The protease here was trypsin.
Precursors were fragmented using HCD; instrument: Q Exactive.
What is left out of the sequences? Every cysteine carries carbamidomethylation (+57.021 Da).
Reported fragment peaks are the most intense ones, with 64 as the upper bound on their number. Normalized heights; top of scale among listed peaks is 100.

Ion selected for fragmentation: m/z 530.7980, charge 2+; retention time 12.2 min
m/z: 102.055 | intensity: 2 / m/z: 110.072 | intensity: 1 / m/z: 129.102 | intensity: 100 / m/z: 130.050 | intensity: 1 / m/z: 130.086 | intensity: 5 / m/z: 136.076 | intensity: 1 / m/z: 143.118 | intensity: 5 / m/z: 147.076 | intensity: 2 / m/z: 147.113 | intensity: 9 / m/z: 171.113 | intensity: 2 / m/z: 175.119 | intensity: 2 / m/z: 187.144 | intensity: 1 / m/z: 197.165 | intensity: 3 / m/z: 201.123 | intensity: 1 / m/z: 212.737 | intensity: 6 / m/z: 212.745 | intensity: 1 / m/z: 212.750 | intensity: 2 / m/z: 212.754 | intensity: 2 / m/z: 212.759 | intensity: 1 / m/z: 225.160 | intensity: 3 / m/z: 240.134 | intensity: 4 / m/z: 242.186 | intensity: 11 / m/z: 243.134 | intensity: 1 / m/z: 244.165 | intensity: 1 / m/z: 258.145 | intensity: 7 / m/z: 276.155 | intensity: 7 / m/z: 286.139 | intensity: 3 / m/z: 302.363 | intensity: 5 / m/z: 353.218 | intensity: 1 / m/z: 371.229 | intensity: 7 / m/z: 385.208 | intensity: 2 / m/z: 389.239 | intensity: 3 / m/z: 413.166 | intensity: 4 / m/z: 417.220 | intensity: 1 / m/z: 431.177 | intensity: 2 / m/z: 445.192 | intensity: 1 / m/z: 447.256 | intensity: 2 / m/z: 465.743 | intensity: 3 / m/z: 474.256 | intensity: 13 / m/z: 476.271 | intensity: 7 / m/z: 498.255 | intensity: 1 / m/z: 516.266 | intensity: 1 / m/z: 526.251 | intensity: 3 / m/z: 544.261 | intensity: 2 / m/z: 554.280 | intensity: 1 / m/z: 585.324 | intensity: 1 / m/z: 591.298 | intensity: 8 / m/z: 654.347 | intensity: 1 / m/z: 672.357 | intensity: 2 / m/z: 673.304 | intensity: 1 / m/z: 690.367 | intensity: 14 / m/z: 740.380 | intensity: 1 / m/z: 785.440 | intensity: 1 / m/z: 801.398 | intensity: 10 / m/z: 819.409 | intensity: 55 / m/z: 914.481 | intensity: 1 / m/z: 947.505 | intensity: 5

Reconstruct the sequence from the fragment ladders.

Precursor (2+) at m/z 530.7980: neutral mass 1059.581 Da.

With water plus a proton (19.018) as the starting point, the y ladder from the C-terminus reads:
y1 147.113: +128.095 = K
y2 276.155: +129.042 = E
y3 389.239: +113.084 = L/I
y4 476.271: +87.032 = S
y5 591.298: +115.027 = D
y6 690.367: +99.069 = V
y7 819.409: +129.042 = E
y8 947.505: +128.096 = K
Gap between the last y ion and the whole peptide (MH+): 113.08 = L/I

Reading from the N-terminal end, the b series starts at a proton (1.007):
b2 242.186: +241.179 = possibly K + L/I
b3 371.229: +129.043 = E
b5 585.324: +214.095 = possibly D + V
b6 672.357: +87.033 = S
b7 785.440: +113.083 = L/I
b8 914.481: +129.041 = E
From the final b ion to the whole peptide (MH+ minus water): 128.10 = K

Record: peptide LKEVDSIEK, matched; mass 1059.581 Da, calculated. Caveat: nothing in these steps tells L from I.

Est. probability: 99%
Fragment assignments: y(1) = 147.113 | y(2) = 276.155 | y(3) = 389.239 | y(4) = 476.271 | y(5) = 591.298 | y(6) = 690.367 | y(7) = 819.409 | y(8) = 947.505 | y(8)²⁺ = 474.256 | b(2) = 242.186 | b(3) = 371.229 | b(5) = 585.324 | b(6) = 672.357 | b(7) = 785.440 | b(8) = 914.481 | y(1)-H2O = 129.102 | y(1)-NH3 = 130.086 | y(2)-H2O = 258.145 | y(7)-H2O = 801.398 | y(8)-NH3²⁺ = 465.743 | b(2)-NH3 = 225.160 | b(3)-H2O = 353.218 | b(6)-H2O = 654.347 | SI internal = 201.123 | IE internal = 243.134 | EVDS internal = 431.177 | DSIE internal = 445.192 | E immonium = 102.055